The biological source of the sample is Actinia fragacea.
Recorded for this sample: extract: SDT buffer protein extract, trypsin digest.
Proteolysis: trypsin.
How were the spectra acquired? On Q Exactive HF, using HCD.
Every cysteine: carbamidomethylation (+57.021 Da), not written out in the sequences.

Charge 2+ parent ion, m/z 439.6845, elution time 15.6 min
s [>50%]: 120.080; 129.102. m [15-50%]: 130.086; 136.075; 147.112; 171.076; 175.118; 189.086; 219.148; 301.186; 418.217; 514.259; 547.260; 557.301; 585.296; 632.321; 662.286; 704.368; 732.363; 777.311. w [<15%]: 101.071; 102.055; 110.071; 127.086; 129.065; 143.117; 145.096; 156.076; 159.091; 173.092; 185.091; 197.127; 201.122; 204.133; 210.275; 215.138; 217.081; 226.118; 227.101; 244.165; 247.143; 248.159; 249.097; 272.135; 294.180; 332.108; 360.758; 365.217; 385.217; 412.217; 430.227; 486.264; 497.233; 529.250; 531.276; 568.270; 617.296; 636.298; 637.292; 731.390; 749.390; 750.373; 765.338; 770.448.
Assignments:
662.286 → y5
547.260 → y4
418.217 → y3
777.311 → y6
175.118 → y1
189.086 → a2
217.081 → b2
102.055 → immonium E
159.091 → immonium W
332.108 → b3
529.250 → y4-H2O
Peptide call: TDDEGWR
P(correct): 98%
Mods: none
Molecular formula: C36H51N11O15
Calculated mass: 877.3566 Da
Explained intensity: 18%
Backbone bonds with an ion: 5 of 6
Measured neutral mass: 877.354 Da
Residues the ladder does not order: G5-W6